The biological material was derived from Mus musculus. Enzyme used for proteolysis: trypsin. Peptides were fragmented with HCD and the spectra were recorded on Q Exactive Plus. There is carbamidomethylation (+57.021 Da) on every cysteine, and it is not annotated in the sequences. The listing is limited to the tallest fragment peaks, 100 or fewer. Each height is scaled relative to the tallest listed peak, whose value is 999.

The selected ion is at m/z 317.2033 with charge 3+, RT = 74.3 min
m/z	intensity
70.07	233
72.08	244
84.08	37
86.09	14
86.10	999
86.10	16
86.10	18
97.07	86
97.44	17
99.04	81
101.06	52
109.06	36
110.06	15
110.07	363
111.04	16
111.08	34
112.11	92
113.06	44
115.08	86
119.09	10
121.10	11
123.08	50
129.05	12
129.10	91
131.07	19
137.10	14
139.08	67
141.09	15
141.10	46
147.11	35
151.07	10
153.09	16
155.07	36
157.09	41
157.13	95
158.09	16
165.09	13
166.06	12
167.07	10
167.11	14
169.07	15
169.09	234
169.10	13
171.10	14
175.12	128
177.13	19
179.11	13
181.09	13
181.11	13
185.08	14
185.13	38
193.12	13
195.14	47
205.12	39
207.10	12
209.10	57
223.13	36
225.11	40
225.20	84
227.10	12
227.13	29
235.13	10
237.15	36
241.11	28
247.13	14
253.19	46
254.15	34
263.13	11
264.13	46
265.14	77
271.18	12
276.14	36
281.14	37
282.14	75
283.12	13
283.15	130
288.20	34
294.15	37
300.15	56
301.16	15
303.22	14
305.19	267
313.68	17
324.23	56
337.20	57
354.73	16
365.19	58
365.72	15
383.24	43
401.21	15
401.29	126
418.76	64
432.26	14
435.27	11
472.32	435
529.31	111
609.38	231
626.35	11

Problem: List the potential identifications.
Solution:
#1 LAGVHALLR: 0.99

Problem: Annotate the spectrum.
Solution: y1 at 175.12, y2 at 288.20, y3 at 401.29, y4 at 472.32, y5 at 609.38, y5 2+ at 305.19, y6 2+ at 354.73, y7 2+ at 383.24, y8 2+ at 418.76, b2 at 185.13, y1-NH3 at 158.09, y2-NH3 at 271.18, a2 at 157.13, int HA-CO at 181.11, int HA at 209.10, int GVH at 294.15, int AGVH at 365.19, int HALL at 435.27, imm V at 72.08, imm L/I at 86.10, imm H at 110.07

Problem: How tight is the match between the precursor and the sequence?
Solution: The error is +1.2 ppm relative to the theoretical m/z of 317.2029.